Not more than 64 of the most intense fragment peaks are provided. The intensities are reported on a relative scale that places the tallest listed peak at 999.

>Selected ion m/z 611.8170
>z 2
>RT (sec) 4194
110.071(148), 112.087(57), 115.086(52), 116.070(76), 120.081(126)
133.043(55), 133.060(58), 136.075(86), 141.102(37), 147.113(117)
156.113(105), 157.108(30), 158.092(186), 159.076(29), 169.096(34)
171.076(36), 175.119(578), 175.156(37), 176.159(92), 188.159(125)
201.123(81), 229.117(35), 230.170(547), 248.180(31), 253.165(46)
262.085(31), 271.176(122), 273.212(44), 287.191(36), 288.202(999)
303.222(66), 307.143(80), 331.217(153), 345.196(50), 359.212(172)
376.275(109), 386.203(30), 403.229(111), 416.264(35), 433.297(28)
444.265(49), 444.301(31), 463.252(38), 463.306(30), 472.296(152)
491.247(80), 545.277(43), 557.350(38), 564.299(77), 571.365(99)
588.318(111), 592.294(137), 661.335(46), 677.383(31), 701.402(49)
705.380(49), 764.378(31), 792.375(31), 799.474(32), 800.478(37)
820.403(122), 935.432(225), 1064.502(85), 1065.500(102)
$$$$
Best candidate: [TMT6plex]-TC[Carbamidomethyl]TLDDLR, 0.99
Modified residues: a TMT 6/10/11-plex tag on the N-terminus and carbamidomethylation on C2; Monoisotopic mass: 1221.6226 Da; Error: -2.6 ppm; Intensity explained: 58%; From protein: Intermembrane lipid transfer protein VPS13C (VPS13C, Q709C8); Position in protein: 1997-2004; Taxon: Homo sapiens; Observed mass: 1221.619 Da; Order taken from the database: none
Interpreted peaks:
112.087,imm(R-NH3)
133.043,imm(C(cam))
157.108,y1-H2O
158.092,y1-NH3
175.119,y1
201.123,int. LD-CO
229.117,int. LD
230.170,tag ion
262.085,int. C[Carbamidomethyl]T
271.176,y2-NH3
288.202,y2
303.222,a1
331.217,b1
386.203,y3-NH3
403.229,y3
463.252,a2
491.247,b2
564.299,a3
592.294,b3
677.383,a4
705.380,b4
820.403,b5
935.432,b6

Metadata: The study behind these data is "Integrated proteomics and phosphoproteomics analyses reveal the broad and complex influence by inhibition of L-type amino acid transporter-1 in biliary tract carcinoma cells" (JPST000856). The sample was obtained from Homo sapiens. Recorded for this sample: strain: KKU-100; material: biliary tract cancer cells; extract: whole proteome. Digested with trypsin. The experiment used Q Exactive as its mass spectrometer.